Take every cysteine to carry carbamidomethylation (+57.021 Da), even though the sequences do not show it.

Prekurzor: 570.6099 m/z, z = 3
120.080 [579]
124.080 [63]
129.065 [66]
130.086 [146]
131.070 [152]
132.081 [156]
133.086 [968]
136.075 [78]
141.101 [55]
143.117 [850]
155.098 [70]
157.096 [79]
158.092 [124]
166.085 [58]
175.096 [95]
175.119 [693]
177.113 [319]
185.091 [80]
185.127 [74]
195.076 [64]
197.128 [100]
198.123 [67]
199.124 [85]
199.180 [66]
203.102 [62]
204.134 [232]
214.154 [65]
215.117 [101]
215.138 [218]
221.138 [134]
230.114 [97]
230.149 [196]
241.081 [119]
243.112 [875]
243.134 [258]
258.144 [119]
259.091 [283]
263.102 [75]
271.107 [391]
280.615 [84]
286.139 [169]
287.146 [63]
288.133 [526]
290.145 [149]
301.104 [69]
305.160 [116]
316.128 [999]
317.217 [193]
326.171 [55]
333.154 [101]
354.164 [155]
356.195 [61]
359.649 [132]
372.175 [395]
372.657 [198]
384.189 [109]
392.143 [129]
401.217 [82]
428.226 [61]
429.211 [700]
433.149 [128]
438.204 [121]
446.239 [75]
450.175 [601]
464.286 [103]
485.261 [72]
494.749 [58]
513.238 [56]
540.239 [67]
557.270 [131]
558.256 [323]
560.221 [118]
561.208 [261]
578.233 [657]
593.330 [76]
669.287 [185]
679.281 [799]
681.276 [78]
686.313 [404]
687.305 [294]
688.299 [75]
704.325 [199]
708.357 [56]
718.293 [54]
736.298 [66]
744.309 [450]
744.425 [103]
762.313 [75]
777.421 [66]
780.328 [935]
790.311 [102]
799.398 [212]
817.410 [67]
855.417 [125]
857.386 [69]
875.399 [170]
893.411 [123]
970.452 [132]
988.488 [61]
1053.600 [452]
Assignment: none found
Observed mass: 1708.808 Da

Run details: Sample details: genotype: wild type. Proteolytic enzyme: trypsin. Fragment ions were generated by HCD.